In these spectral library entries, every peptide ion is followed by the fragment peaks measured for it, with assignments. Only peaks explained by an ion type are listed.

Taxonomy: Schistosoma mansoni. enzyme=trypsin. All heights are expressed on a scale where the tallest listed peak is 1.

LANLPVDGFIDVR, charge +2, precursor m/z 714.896
120.08 / 0.33 [Imm-F]
157.13 / 0.16 [a2]
169.13 / 0.14 [int(PV-28)]
175.12 / 0.26 [y1]
183.15 / 0.07 [int(LP-28)]
185.13 / 0.34 [b2]
186.09 / 0.10 [int(AN)]
197.13 / 0.09 [int(PV)]
200.14 / 0.18 [int(NL-28)]
201.12 / 0.08 [int(ID-28)]
211.14 / 0.05 [int(LP)]
228.13 / 0.06 [int(NL)]
229.12 / 0.04 [int(ID)]
257.16 / 0.04 [y2-17]
271.18 / 0.04 [a3]
274.19 / 0.80 [y2]
299.17 / 0.70 [b3]
312.15 / 0.07 [int(PVD)]
320.12 / 0.03 [int(DGF)]
325.19 / 0.03 [int(NLP)]
369.18 / 0.04 [int(PVDG)]
372.19 / 0.02 [y3-17]
384.26 / 0.07 [a4]
389.21 / 0.03 [y3]
412.26 / 0.04 [b4]
516.24 / 0.04 [int(PVDGF)]
706.39 / 0.49 [y6]
821.41 / 0.19 [y7]
920.48 / 0.11 [y8]
1017.53 / 1.00 [y9]
Confidence: firm, 99%

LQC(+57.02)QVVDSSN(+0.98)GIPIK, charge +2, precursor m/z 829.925
129.10 / 0.58 [y1-18]
130.09 / 0.17 [y1-17]
133.04 / 0.20 [Imm-C(cam)]
147.11 / 0.47 [y1]
225.12 / 0.16 [b2-17]
242.15 / 0.50 [b2]
357.25 / 1.00 [y3]
388.16 / 0.26 [int(C(+57.02)QV)]
402.18 / 0.12 [b3]
527.36 / 0.33 [y5]
931.47 / 0.22 [y9]
1030.54 / 0.38 [y10]
Confidence: good, 95%